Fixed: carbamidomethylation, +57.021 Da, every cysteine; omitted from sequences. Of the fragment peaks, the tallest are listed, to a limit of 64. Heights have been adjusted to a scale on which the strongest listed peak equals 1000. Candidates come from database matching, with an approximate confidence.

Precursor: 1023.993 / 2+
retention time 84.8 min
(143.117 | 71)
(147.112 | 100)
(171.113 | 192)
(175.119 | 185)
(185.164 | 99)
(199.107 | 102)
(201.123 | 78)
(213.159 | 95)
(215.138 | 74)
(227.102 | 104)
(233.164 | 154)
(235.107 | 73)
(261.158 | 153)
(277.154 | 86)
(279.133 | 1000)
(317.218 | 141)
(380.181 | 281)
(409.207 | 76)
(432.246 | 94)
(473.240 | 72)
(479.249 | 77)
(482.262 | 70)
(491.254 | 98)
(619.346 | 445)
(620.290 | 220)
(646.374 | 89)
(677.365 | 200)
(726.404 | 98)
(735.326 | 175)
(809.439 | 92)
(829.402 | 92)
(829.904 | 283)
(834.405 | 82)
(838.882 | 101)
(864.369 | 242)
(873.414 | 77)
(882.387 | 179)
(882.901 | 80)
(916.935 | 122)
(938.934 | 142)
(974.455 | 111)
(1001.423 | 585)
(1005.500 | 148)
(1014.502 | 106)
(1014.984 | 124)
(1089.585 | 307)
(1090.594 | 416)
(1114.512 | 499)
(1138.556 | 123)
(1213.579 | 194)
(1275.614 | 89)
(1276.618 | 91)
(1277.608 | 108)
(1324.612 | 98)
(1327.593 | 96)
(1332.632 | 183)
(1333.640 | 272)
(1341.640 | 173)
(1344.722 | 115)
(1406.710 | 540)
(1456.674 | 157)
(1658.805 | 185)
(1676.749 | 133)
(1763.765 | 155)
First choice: VALSGYDQVLHEDETTNR 0.99
Molecular formula: C86H135N25O33; Calculated mass: 2045.9654 Da; Share of listed intensity explained: 34%; Backbone bonds with an ion: 13 of 17; Taxon: Mus musculus; Termini: one end was not made by the enzyme
Annotation:
1001.423 → y8
1114.512 → y9
864.369 → y7
1213.579 → y10
171.113 → b2
175.119 → y1
882.387 → y15++
735.326 → y6
1341.640 → y11
1456.674 → y12
1763.765 → y15
938.934 → y16++
1676.749 → y14
1014.984 → prec-H2O++
974.455 → y17++
838.882 → y14++
491.254 → y4
1324.612 → y11-NH3
834.405 → b8
473.240 → y4-H2O
143.117 → a2

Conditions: The origin of the sample is Mus musculus. Experimental condition: genotype: wild type. The peptides come from proteins digested with trypsin. MS instrument: Q Exactive Plus | fragmentation: HCD.